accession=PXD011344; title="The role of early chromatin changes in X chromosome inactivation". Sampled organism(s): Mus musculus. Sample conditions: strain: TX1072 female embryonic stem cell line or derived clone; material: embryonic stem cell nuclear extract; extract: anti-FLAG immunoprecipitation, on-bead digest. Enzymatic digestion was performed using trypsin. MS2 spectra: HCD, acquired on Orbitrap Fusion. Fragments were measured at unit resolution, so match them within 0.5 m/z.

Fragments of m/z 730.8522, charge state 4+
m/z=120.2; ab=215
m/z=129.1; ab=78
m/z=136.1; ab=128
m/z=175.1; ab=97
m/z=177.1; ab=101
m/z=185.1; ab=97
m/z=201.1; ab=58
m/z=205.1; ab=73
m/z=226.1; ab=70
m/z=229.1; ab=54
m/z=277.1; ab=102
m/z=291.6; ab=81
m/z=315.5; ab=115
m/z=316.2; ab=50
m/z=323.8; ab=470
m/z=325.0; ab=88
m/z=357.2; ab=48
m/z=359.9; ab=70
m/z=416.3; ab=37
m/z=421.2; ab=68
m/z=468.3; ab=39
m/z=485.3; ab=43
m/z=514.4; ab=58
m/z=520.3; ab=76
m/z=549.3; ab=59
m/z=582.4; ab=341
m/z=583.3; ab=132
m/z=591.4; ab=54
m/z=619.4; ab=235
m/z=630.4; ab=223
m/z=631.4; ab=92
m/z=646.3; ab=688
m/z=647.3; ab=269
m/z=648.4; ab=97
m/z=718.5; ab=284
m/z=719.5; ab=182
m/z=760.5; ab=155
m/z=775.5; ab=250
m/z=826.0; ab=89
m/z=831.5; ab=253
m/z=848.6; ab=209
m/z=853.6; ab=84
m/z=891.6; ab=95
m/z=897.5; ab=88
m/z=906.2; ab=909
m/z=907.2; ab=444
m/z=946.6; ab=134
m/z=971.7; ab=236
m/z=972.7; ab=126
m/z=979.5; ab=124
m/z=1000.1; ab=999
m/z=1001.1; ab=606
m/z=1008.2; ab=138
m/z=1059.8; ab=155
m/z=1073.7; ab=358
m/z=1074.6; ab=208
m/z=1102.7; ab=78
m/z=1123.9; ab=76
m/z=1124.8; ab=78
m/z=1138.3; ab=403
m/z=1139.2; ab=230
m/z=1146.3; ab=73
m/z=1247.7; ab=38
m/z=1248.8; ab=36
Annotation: 175.1 [y1]; 421.2 [y3]; 549.3 [y4]; 646.3 [y5]; 323.8 [y5(2+)]; 775.5 [y6]; 979.5 [y8]; 357.2 [b3]; 520.3 [b4]; 619.4 [b5]; 718.5 [b6]; 359.9 [b6(2+)]; 831.5 [b7]; 416.3 [b7(2+)]; 946.6 [b8]; 848.6 [b14(2+)]; 906.2 [b15(2+)]; 971.7 [b16(2+)]; 1000.1 [b17(2+)]; 1073.7 [b18(2+)]; 1138.3 [b19(2+)]; 129.1 [a1]; 591.4 [a5]; 120.2 [immonium F]; 136.1 [immonium Y]; 647.3 [y5+i]
Best hit: RVTYVVLDEADRMFDMGFEPQVM(+15.99)R, firm
Modified residues: oxidation on M23; Chemical formula: C127H198N34O39S3; Monoisotopic mass: 2919.3718 Da; Error: +2.7 ppm; Share of listed intensity explained: 58%; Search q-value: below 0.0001; From protein: Probable ATP-dependent RNA helicase DDX46 (Ddx46, Q569Z5); Residues: 522-545